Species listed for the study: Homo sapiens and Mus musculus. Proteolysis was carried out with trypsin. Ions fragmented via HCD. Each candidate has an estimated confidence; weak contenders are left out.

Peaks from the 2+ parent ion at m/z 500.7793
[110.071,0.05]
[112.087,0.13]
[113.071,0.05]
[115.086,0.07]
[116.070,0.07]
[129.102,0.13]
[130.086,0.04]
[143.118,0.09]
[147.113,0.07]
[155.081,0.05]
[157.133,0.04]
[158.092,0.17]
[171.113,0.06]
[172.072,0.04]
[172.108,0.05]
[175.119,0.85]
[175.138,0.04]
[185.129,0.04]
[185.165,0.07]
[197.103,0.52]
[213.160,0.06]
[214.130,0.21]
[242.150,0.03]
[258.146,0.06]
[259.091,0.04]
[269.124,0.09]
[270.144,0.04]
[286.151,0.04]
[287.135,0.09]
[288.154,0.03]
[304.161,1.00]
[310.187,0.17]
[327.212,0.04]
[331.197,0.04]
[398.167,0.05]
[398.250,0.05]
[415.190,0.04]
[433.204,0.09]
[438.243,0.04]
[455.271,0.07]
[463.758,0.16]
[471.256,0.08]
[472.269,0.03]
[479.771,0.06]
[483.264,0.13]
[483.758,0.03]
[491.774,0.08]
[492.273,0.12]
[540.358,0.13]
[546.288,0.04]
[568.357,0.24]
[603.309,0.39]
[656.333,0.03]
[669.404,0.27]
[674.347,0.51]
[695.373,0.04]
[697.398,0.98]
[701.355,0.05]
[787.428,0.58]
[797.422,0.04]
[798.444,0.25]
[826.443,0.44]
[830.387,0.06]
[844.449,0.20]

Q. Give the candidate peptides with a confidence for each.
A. GRLAGIEER 0.99

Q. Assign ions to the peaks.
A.
imm R-NH3: 112.087
GI-CO internal: 143.118
LA-CO internal: 157.133
y1-NH3: 158.092
GI internal: 171.113
y1: 175.119
LA internal: 185.129
b2-NH3: 197.103
b2: 214.130
LAG internal: 242.150
EE internal: 259.091
y2-H2O: 286.151
y2-NH3: 287.135
y2: 304.161
b3-NH3: 310.187
b3: 327.212
b4: 398.250
y3-H2O: 415.190
y3: 433.204
b5-NH3: 438.243
b5: 455.271
y8-NH3^2: 463.758
y8^2: 472.269
precursor-H2O^2: 491.774
a6: 540.358
y4: 546.288
b6: 568.357
y5: 603.309
y6-H2O: 656.333
a7: 669.404
y6: 674.347
b7: 697.398
y7: 787.428
a8: 798.444
b8: 826.443

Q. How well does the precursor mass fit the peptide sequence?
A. The expected m/z is 500.7803, making the error -2.1 ppm.

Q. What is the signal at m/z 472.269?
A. Peak at m/z 472.269, assigned y8^2: the last 8 residues (RLAGIEER), charge 2+.

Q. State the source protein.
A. Spectrin beta chain, non-erythrocytic 1 (Sptbn1, Q62261, Mus musculus), residues 822 to 830.

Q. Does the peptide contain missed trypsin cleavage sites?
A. Missed sites: 1, after R2.